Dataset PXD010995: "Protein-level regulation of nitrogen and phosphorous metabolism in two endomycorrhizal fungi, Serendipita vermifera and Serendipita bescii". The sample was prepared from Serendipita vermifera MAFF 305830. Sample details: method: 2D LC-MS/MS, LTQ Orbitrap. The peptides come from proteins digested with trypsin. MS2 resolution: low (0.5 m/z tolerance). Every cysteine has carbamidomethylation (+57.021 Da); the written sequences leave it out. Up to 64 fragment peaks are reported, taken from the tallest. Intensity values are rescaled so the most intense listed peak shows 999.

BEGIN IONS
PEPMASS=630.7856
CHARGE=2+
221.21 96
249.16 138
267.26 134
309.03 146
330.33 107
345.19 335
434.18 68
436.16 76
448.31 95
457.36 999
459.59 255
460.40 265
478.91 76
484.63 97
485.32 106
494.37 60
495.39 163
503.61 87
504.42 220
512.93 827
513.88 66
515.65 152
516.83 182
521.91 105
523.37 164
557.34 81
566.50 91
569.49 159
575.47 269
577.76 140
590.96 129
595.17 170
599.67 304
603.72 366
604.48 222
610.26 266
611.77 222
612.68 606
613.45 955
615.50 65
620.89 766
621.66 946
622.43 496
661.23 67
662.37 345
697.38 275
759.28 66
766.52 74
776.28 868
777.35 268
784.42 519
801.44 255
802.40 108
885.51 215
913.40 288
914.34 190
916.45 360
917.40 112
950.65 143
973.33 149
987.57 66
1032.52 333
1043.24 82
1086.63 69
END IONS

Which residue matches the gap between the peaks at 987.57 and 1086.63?
Difference 99.06, in line with valine (V) (residue mass 99.07).

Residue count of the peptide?
It has 11 residues.

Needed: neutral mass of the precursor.
Result 1259.557 Da; calc: (m/z − 1.00728) × 2.

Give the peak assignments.
b(3)-H2O = 330.33, y(3) = 345.19, y(8)++ or a(4) = 457.36, y(4) = 460.40, b(4) = 485.32, b(9)++ = 494.37, y(9)++ = 521.91, y(5)-H2O = 557.34, y(5) = 575.47, parent-H2O++ = 621.66, y(6) = 662.37, y(7)-NH3 = 759.28, y(7) = 776.28, y(7) iso1 = 777.35, b(7) = 801.44, b(7) iso1 = 802.40, y(8) = 913.40, y(8) iso1 = 914.34, b(8) = 916.45, b(8) iso1 = 917.40, b(9) = 987.57, b(10) = 1086.63

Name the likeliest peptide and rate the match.
AFEHNSDDAVR
P(correct): 99%
Competing matches: none in contention

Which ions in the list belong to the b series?
b4, b7, b8, b9 and b10.